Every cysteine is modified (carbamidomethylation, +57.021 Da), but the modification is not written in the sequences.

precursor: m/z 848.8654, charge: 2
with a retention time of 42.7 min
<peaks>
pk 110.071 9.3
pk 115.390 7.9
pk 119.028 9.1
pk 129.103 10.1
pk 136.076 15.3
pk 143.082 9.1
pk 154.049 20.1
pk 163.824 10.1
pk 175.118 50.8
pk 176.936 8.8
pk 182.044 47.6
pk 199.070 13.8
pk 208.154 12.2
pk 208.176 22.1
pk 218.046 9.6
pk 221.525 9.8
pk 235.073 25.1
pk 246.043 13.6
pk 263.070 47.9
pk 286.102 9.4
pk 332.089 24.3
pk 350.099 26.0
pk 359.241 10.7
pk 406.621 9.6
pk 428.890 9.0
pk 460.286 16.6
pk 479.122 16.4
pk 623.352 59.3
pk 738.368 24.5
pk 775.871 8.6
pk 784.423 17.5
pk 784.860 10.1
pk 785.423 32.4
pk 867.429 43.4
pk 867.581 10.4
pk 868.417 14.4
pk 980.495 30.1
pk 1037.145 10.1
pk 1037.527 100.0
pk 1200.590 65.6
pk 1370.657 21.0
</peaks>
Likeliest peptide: DM[+15.9949]SM[+15.9949]YGLEDYTAIR, probability 99%
Theoretical neutral mass: 1695.7120 Da
Error: +2.5 ppm
Share of listed intensity explained: 65%
Bond coverage: 11 of 13
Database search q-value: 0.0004
Residues whose order the peaks leave open: D1-M2, A12-I13
Peaks accounted for: 136.076 imm. Y; 175.118 y1; 199.070 b2-CH4SO; 235.073 a2; 263.070 b2; 286.102 b3-CH4SO; 332.089 b3-H2O; 350.099 b3; 359.241 y3; 460.286 y4; 479.122 b4-H2O; 623.352 y5; 738.368 y6; 867.429 y7; 980.495 y8; 1037.527 y9; 1200.590 y10; 1370.657 y12-CH4SO

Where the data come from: Digestion: trypsin. Data were collected with HCD fragmentation on Q Exactive.